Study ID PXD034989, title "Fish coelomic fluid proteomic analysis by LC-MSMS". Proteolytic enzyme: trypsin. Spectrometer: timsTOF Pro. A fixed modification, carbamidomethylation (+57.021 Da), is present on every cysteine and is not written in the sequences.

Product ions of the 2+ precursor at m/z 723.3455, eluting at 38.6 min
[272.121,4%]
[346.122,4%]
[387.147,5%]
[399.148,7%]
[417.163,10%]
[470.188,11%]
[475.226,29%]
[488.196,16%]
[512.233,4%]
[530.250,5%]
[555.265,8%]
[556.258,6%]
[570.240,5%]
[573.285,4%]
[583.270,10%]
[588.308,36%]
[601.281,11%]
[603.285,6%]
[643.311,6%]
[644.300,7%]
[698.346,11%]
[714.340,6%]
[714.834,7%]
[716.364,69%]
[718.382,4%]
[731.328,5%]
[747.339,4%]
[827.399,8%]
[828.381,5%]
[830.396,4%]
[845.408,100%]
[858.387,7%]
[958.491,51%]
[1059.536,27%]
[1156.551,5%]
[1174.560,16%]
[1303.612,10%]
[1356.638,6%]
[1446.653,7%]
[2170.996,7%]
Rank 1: AAEDTLEQINADR, probability 99%
Mods: none
Precursor error: -2.0 ppm
Share of listed intensity explained: 86%
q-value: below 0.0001
Protein match: Fetuin-B-like (LOC113039726, A0A6P6J0J8)
Position in protein: 36-48
Precursor neutral mass: 1444.676 Da
Order not shown by the fragments: N10-A11, D12-R13
Peaks accounted for: 272.121 (b3); 346.122 (internal-EDT); 387.147 (b4); 417.163 (internal-AEDT); 470.188 (b5-H2O); 475.226 (y4); 488.196 (b5); 573.285 (a6); 583.270 (b6-H2O); 588.308 (y5); 601.281 (b6); 643.311 (y11-H2O 2+); 698.346 (y6-H2O); 714.340 (prec-H2O 2+); 714.834 (prec-NH3 2+); 716.364 (y6); 827.399 (y7-H2O); 828.381 (y7-NH3); 845.408 (y7); 858.387 (b8); 958.491 (y8); 1059.536 (y9); 1156.551 (b11); 1174.560 (y10); 1303.612 (y11); 1356.638 (y12-H2O)